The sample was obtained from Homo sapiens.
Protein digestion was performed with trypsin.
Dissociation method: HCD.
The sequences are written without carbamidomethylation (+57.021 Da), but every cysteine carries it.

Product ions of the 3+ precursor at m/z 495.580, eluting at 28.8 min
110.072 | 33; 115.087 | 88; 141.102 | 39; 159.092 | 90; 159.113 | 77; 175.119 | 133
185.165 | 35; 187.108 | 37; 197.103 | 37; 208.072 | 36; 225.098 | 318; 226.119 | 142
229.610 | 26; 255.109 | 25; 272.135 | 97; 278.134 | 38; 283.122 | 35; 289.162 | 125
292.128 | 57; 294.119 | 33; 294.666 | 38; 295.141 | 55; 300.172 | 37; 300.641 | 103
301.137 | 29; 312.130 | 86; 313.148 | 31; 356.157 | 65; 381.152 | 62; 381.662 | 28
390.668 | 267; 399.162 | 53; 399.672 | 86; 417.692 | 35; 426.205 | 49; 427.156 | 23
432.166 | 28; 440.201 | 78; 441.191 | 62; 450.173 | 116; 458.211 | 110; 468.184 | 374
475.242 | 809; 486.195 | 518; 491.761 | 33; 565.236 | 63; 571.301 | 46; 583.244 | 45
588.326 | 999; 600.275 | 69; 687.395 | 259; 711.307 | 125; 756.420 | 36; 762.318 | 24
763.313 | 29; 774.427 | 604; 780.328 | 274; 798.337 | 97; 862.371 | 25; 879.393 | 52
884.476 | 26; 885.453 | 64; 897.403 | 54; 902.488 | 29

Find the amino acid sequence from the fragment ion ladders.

The precursor at m/z 495.580, charge 3+, has a neutral mass of 1483.718 Da.

The y-ion series, read from the C-terminus, with a start of 19.018 (water plus a proton):
y1 175.119: +156.101 = R
y2 289.162: +114.043 = N
y3 475.242: +186.080 = W
y4 588.326: +113.084 = L/I
y5 687.395: +99.069 = V
y6 774.427: +87.032 = S
y7 902.488: +128.061 = Q
Last y ion to MH+: 582.24 = an open gap

Take a proton (1.007) as the start and read the b series from the N-terminus:
b2 225.098: +224.091 = possibly H + S (order not shown)
b3 312.130: +87.032 = S
b4 399.162: +87.032 = S
b5 486.195: +87.033 = S
b6 583.244: +97.049 = P
b7 711.307: +128.063 = Q
b8 798.337: +87.030 = S
b9 897.403: +99.066 = V

Reading, N- to C-terminus: [224.091 Da]SSSPQSVLWNR (unresolved stretches are given as masses). Mass does not tell L from I, so L stands for either.

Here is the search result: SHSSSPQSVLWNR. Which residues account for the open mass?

Gap 224.091 -> SH (224.091)
Whole peptide: calculated 1483.717 Da, measured 1483.718.

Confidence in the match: 0.99
Ions assigned: 110.072 is imm. H, 159.092 is imm. W, 159.113 is internal SV-CO, 175.119 is y1, 187.108 is internal SV, 197.103 is a2, 225.098 is b2, 226.119 is internal PQ, 229.610 is y3-NH3++, 272.135 is y2-NH3, 283.122 is b6-H2O++, 289.162 is y2, 292.128 is b6++, 294.119 is b3-H2O, 294.666 is y4++, 295.141 is internal SPQ-H2O, 300.172 is internal LW, 312.130 is b3, 313.148 is internal SPQ, 356.157 is b7++, 381.152 is b4-H2O, 390.668 is b8-H2O++, 399.162 is b4, 399.672 is b8++, 440.201 is b9-H2O++, 458.211 is y3-NH3, 468.184 is b5-H2O, 475.242 is y3, 486.195 is b5, 491.761 is y8-NH3++, 565.236 is b6-H2O, 571.301 is y4-NH3, 583.244 is b6, 588.326 is y4, 687.395 is y5, 711.307 is b7, 756.420 is y6-H2O, 774.427 is y6, 780.328 is b8-H2O, 798.337 is b8, 879.393 is b9-H2O, 884.476 is y7-H2O, 885.453 is y7-NH3, 897.403 is b9, 902.488 is y7